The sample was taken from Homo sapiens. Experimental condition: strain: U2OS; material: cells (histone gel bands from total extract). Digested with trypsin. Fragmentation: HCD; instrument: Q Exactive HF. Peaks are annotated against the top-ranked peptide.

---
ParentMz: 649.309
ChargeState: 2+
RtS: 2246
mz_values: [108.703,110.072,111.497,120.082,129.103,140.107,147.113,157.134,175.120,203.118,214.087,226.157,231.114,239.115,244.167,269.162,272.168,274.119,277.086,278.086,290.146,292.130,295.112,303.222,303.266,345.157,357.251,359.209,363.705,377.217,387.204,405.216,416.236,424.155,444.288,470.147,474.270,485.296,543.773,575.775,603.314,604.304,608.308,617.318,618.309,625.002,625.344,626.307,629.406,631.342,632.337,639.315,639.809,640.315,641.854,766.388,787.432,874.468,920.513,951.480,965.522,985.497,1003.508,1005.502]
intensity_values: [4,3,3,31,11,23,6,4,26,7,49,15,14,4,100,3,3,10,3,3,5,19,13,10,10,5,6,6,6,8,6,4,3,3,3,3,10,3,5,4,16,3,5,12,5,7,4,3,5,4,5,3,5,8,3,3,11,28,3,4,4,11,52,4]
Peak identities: 120.082: F immonium | 175.120: y1 | 231.114: b2-CH4SO | 290.146: y2 | 295.112: b2 | 424.155: b3 | 474.270: y3 | 543.773: y8-CH4SO++ | 575.775: y8++ | 603.314: y4 | 787.432: y5 | 874.468: y6 | 985.497: y7-H2O | 1003.508: y7
Peptide call: FM[Oxidation]ESK[Propionyl]EK[Propionyl]DR
Conf.: high
Modifications: oxidation on M2, propionylation on K5 and propionylation on K7
Chemical formula: C55H88N14O20S
Explained intensity: 35%
Backbone bonds with an ion: 8 of 8
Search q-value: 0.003
Protein: Squalene synthase (FDFT1, P37268)
Residues: 111-119
Organism: Homo sapiens
Precursor neutral mass: 1296.603 Da